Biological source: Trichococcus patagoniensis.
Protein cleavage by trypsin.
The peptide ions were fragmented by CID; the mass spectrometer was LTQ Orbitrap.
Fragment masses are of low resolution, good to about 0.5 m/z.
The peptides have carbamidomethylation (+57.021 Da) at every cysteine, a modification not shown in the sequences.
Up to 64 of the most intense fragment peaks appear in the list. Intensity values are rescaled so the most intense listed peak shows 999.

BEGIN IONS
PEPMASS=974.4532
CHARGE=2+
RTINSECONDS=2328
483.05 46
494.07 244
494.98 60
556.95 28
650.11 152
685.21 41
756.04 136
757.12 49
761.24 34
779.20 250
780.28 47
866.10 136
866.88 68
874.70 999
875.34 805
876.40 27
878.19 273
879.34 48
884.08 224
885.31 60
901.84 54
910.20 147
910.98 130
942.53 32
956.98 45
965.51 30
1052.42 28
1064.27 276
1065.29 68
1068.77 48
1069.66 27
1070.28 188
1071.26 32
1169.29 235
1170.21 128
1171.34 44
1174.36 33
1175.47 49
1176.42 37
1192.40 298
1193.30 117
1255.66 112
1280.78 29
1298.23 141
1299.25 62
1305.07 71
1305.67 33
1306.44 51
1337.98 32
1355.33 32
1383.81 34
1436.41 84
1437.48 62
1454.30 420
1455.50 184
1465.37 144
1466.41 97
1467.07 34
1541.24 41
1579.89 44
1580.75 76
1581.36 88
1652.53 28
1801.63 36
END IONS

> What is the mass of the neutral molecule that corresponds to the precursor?
Multiplying (m/z − 1.00728) by 2 gives a neutral mass of 1946.892 Da.

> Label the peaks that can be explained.
494.07 y4; 650.11 y6 +GV; 779.20 y7 +E; 878.19 y8 +V; 1064.27 y9 +W; 1192.40 y10 +Q; 1465.37 y12 +CI; 874.70 y15++ +PAD; 910.20 y16++ +A; 483.05 b6; 756.04 b8 +CI; 884.08 b9 +Q; 1070.28 b10 +W; 1169.29 b11 +V; 1298.23 b12 +E; 1355.33 b13 +G; 1454.30 b14 +V; 761.24 y7-H2O; 1174.36 y10-H2O; 866.10 b9-H2O; 1052.42 b10-H2O; 1436.41 b14-H2O; 494.98 y4 iso1; 757.12 b8 iso1; 780.28 y7 iso1; 879.34 y8 iso1; 1065.29 y9 iso1; 1071.26 b10 iso1; 1170.21 b11 iso1; 1193.30 y10 iso1; 1299.25 b12 iso1; 1455.50 b14 iso1; 1466.41 y12 iso1

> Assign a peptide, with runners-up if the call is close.
AGAPADCIQWVEGVSMEK (confident)

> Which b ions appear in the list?
b6, b8, b9, b10, b11, b12, b13 and b14.